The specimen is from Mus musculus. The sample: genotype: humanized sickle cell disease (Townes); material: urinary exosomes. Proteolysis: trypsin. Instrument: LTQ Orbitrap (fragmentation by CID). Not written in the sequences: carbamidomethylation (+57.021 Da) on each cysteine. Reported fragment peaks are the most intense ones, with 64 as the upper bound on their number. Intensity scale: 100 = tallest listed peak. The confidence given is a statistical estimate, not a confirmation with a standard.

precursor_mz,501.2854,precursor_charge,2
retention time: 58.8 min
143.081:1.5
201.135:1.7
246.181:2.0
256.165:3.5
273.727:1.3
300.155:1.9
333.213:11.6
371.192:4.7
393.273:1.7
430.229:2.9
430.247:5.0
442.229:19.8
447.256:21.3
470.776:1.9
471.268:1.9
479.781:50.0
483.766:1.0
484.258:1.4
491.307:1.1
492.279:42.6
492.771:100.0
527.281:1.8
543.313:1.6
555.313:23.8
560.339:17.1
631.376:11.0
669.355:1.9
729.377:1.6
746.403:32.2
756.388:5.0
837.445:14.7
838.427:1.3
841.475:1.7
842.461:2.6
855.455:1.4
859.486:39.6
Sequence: (+43.01)-VLDALNSVK
Estimated probability: 90%
Close rivals: none in contention
Modifications: carbamylation on the N-terminus
Precursor mass error: +0.9 ppm
Share of listed intensity explained: 85%
Bond coverage: 8 of 8
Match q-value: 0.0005
Measured neutral mass: 1000.556 Da
Residues the ladder does not order: none
Peaks accounted for: 143.081 is b1, 246.181 is y2, 256.165 is b2, 300.155 is LDA internal, 333.213 is y3, 371.192 is b3, 430.229 is y4-NH3, 430.247 is y8++, 442.229 is b4, 447.256 is y4, 492.279 is precursor-H2O++, 492.771 is precursor-NH3++, 543.313 is y5-NH3, 555.313 is b5, 560.339 is y5, 631.376 is y6, 669.355 is b6, 729.377 is y7-NH3, 746.403 is y7, 756.388 is b7, 837.445 is b8-H2O, 838.427 is b8-NH3, 841.475 is y8-H2O, 842.461 is y8-NH3, 855.455 is b8, 859.486 is y8